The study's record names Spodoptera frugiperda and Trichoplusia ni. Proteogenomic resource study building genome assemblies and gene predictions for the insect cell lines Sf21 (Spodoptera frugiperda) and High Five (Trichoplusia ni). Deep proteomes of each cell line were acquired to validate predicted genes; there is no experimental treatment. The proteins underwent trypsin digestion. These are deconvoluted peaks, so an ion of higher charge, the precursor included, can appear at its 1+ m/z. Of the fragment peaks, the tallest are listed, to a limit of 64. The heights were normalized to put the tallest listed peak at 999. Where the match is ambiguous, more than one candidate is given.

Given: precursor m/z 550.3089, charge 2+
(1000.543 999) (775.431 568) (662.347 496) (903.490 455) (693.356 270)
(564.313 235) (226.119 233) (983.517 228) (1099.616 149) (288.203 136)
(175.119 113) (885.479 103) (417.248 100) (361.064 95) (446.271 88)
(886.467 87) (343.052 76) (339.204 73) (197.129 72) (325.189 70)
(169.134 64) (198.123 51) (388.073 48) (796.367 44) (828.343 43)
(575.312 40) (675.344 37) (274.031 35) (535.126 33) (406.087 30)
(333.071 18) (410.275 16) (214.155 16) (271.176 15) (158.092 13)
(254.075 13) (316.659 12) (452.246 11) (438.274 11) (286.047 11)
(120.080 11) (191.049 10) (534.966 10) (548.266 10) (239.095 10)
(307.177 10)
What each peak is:
158.092 → y(1)-17
169.134 → a(2)
175.119 → y(1)
197.129 → b(2)
198.123 → PQ-28 internal
226.119 → PQ internal
271.176 → y(2)-17
288.203 → y(2)
307.177 → b(3)-18
325.189 → b(3)
339.204 → PQI internal
410.275 → a(4)
438.274 → b(4)
446.271 → y(4)
452.246 → y(8)^2
575.312 → y(5)
662.347 → y(6)
775.431 → y(7)
885.479 → y(8)-18
886.467 → y(8)-17
903.490 → y(8)
983.517 → y(9)-17
1000.543 → y(9)
1099.616 → prec
Best match: VPQISESAIR (0.99)
Mass error: -0.1 ppm
Matched intensity: 78%
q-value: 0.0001
Neutral mass: 1098.603 Da